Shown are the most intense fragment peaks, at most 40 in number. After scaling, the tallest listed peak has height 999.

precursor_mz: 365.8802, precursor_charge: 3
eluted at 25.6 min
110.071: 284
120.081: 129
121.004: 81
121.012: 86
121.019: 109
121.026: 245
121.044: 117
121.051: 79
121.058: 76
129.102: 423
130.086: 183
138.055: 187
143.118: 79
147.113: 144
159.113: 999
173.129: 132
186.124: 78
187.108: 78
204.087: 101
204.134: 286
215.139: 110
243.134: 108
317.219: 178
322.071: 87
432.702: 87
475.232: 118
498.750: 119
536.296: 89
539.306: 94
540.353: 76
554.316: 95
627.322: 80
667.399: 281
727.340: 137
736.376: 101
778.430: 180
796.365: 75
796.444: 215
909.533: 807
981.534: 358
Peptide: SVIELHRNK
Probability correct: 99%
Modifications: none
Backbone bonds with an ion: 5 of 8
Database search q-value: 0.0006
From protein: Probable helicase senataxin (SETX, Q7Z333)
Taxon: Homo sapiens
Order taken from the database: S1-V2, H6-N8
Fragment annotation:
147.113 → y1 +K
554.316 → y4 +HRN
667.399 → y5 +L
796.444 → y6 +E
909.533 → y7 +I
187.108 → b2 +SV
129.102 → y1-H2O
130.086 → y1-NH3
778.430 → y6-H2O
159.113 → a2
215.139 → int. IE-CO
243.134 → int. IE
536.296 → int. ELHR
110.071 → H immonium

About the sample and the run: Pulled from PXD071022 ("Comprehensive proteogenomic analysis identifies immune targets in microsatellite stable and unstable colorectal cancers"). The material is from Homo sapiens. Sample details: material: primary tumor tissue (colon); clinical group: gastrointestinal stromal tumor; extract: HLA class I peptides (W6/32 immunoprecipitation). Was there a digestion step? No, the peptides were measured without protease treatment. The experiment used Orbitrap Ascend as its mass spectrometer.